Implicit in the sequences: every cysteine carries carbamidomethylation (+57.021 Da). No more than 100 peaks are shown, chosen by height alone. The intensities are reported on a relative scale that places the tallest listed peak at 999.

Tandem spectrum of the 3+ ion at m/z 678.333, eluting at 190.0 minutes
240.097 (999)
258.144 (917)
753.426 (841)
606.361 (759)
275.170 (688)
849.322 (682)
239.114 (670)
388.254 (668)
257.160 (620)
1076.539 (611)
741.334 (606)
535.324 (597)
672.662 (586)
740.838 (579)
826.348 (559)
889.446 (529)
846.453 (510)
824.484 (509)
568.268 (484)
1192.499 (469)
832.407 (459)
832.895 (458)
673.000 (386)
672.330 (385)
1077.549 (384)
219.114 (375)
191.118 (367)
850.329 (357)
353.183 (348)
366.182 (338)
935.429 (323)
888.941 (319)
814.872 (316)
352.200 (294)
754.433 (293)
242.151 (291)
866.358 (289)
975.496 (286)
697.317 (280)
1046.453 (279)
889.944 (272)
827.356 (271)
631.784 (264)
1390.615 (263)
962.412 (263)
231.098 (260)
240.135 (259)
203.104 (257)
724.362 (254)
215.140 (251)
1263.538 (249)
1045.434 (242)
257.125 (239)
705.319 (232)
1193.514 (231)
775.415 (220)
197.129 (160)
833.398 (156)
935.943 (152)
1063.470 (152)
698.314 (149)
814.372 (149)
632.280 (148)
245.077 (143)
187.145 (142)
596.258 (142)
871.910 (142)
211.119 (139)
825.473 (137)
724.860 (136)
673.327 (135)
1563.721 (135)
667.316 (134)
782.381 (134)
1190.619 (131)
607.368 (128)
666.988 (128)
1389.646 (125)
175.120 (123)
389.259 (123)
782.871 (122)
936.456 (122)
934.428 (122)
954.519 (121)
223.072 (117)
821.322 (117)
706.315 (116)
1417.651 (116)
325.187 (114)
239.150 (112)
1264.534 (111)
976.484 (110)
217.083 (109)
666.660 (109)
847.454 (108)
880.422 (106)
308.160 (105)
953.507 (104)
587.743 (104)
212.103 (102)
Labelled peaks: [(275.170, "y(2)"), (388.254, "y(3)"), (535.324, "y(4)"), (606.361, "y(5)"), (753.426, "y(6)"), (975.496, "y(8)"), (1076.539, "y(9)"), (724.362, "y(12)++"), (832.407, "y(14)++"), (888.941, "y(15)++"), (257.125, "b(2)"), (257.160, "y(2)-H2O"), (258.144, "y(2)-NH3"), (880.422, "y(15)-NH3++"), (239.114, "b(2)-H2O"), (240.097, "b(2)-NH3"), (352.200, "b(3)-H2O"), (353.183, "b(3)-NH3"), (568.268, "b(5)-H2O"), (697.317, "b(6)-H2O"), (826.348, "b(7)-H2O"), (1192.499, "b(10)-NH3"), (1263.538, "b(11)-NH3"), (672.330, "parent-H2O+++"), (672.662, "parent-NH3+++"), (187.145, "internal LT-CO"), (191.118, "internal AF-CO"), (197.129, "internal LT-H2O"), (215.140, "internal LT"), (217.083, "internal TD"), (219.114, "internal AF"), (242.151, "internal QL"), (245.077, "internal DE"), (366.182, "internal FAF"), (389.259, "y(3) iso1"), (607.368, "y(5) iso1"), (673.000, "parent-NH3+++ iso1"), (698.314, "b(6)-H2O iso1"), (724.860, "y(12)++ iso1"), (754.433, "y(6) iso1"), (827.356, "b(7)-H2O iso1"), (889.446, "y(15)++ iso1"), (889.944, "y(15)++ iso2"), (1077.549, "y(9) iso1"), (1264.534, "b(11)-NH3 iso1")]
Shortlist:
* QQLTDEELTEAFAFLQK with a sodium ion in place of a proton (+21.982 Da); the site is not settled [strong, 90%]
Source protein: Peptidyl-prolyl cis-trans isomerase (PA3262, Q9HYX8)
Location: 73-89
Taxon: Pseudomonas aeruginosa
Neutral mass: 2031.977 Da

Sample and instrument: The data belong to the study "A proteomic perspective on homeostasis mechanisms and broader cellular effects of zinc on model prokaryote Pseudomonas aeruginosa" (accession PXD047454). Sample organism: Pseudomonas aeruginosa PAO1. Experimental condition: material: cells; medium: M9 minimal medium; time: 16 h (mid-log phase). The digestion used trypsin. Acquired on Q Exactive.